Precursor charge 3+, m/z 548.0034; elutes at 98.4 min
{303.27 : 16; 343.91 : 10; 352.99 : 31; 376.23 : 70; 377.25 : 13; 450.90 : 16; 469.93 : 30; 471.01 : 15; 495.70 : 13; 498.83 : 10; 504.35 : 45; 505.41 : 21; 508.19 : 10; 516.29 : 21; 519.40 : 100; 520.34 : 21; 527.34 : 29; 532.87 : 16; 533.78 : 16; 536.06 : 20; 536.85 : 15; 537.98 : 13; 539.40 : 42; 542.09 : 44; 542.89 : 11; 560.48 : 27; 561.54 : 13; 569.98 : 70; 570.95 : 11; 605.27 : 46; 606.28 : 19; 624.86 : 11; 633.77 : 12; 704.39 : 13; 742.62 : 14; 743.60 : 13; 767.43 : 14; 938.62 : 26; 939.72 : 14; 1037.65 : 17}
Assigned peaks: 376.23 = y1 +K(tmt), 504.35 = y2 +Q, 605.27 = y3 +T, 303.27 = y3(2+), 704.39 = y4 +V, 352.99 = y4(2+), 450.90 = y6(2+) +PV, 742.62 = b5, 938.62 = b7 +PV, 469.93 = b7(2+), 1037.65 = b8 +V, 519.40 = b8(2+), 569.98 = b9(2+) +T, 633.77 = b10(2+) +Q, 624.86 = b10-H2O(2+), 542.09 = precursor-H2O(3+), 377.25 = y1 13C, 606.28 = y3 13C, 939.72 = b7 13C
Proposed peptides: {"(tmt)-NPITSPVVTQK(tmt)": "99%"}
Modifications: a TMT 6/10/11-plex tag on the N-terminus and a TMT 6/10/11-plex tag on K11 | Molecular formula: C68[13C]8H130N16[15N]2O21 | Calculated mass: 1640.9867 Da | Mass error: +1.0 ppm | Share of listed intensity explained: 63% | Bonds covered: 5 of 10 | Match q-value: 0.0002 | Source protein: 3-hydroxy-3-methylglutaryl-coenzyme A reductase (HMGCR, P04035) | Residues: 352-362 | Protein's organism: Homo sapiens | Stretches of unproven order: N1-S5, P6-V7

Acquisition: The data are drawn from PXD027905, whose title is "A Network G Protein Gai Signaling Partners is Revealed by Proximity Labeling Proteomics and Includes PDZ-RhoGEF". The analysed material came from Homo sapiens. The digest was prepared with trypsin. Recorded with CID fragmentation (instrument: Orbitrap Fusion). Expect fragment mass errors of up to 0.5 m/z.